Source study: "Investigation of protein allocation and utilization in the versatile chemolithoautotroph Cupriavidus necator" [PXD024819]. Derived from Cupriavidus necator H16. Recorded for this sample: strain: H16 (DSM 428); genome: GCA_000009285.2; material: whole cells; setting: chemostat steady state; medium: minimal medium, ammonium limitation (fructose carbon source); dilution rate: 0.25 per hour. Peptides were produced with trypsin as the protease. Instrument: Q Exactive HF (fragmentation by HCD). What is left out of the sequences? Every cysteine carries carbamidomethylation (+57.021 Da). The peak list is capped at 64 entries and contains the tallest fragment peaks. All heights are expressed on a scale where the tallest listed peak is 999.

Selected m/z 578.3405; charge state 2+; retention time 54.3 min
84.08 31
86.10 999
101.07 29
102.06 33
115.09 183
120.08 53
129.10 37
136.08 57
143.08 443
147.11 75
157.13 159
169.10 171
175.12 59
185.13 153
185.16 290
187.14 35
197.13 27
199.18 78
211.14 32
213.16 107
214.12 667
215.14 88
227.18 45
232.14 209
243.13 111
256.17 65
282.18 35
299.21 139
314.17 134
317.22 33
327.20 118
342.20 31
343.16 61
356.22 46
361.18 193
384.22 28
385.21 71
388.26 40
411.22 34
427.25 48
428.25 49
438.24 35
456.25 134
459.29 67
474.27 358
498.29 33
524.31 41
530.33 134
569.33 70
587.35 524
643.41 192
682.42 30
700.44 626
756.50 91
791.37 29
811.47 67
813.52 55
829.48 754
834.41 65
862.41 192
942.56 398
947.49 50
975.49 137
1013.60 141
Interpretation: AAALEILLEGR
Confidence: near certain
PTMs: none; Calculated mass: 1154.6659 Da; Error: +0.5 ppm; Bonds covered: 9 of 10; From protein: Enoyl-CoA hydratase/isomerase (H16_A2979, Q0K7G6); Location: 157-167; Taxon: Cupriavidus necator; Measured neutral mass: 1154.666 Da
Fragment matches: 86.10 imm. L/I, 829.48 y7, 214.12 b3, 700.44 y6, 587.35 y5, 143.08 b2, 942.56 y8, 474.27 y4, 232.14 y2, 361.18 y3, 115.09 a2, 157.13 internal AL-CO, 185.13 internal AL, 1013.60 y9, 299.21 a4, 456.25 b5, 314.17 internal ALE, 327.20 b4, 243.13 internal LE, 215.14 internal LE-CO, 199.18 internal IL-CO, 385.21 internal AALE, 569.33 b6, 811.47 y7-H2O, 256.17 internal AAL, 175.12 y1, 428.25 a5, 427.25 internal ALEI, 356.22 internal LEI, 227.18 internal IL, 438.24 b5-H2O, 102.06 imm. E, 682.42 b7